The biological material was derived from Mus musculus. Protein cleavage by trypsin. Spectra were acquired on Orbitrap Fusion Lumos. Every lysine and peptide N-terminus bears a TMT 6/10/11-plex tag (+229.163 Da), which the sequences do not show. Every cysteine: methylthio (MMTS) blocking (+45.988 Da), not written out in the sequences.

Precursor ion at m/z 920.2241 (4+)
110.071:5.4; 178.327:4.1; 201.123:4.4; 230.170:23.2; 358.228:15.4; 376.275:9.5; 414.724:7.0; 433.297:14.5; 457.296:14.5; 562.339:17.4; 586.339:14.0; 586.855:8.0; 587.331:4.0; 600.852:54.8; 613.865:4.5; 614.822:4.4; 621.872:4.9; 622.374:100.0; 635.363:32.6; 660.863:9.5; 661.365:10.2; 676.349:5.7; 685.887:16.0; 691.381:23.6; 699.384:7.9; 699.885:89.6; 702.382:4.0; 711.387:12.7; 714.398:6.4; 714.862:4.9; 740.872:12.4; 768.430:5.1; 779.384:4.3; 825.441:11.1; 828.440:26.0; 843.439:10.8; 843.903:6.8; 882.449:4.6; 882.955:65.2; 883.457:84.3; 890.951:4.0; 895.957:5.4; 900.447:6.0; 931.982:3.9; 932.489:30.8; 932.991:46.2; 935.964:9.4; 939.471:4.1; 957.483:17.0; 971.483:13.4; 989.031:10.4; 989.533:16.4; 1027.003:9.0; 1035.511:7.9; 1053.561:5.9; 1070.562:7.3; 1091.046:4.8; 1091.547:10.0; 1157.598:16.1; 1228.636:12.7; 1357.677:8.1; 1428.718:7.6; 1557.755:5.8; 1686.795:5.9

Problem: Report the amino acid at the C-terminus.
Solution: Lysine, K.

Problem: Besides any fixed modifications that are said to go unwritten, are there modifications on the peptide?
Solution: Yes, it has phosphorylation on S11.

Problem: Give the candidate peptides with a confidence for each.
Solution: QLEAEKLELQS[+79.9663]ALEEAEASLEHEEGK
Certainty: firm, 99%
Other possibilities: none close

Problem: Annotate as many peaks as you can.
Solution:
376.275 → y1
433.297 → y2
562.339 → y3
691.381 → y4
828.440 → y5
414.724 → y5++
957.483 → y6
1070.562 → y7
1157.598 → y8
1228.636 → y9
614.822 → y9++
1357.677 → y10
1428.718 → y11
714.862 → y11++
1557.755 → y12
779.384 → y12++
1686.795 → y13
843.903 → y13++
900.447 → y14++
935.964 → y15++
358.228 → b1
939.471 → y6-H2O
1091.046 → y18-H3PO4++
110.071 → immonium H
230.170 → whole tag
1091.547 → y18-H3PO4++ isotope

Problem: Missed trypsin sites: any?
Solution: 1, C-terminal to K6.

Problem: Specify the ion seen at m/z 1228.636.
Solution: It is y9 at m/z 1228.636: the last 9 residues (ASLEHEEGK), charge 1+.

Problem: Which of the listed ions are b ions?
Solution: b1.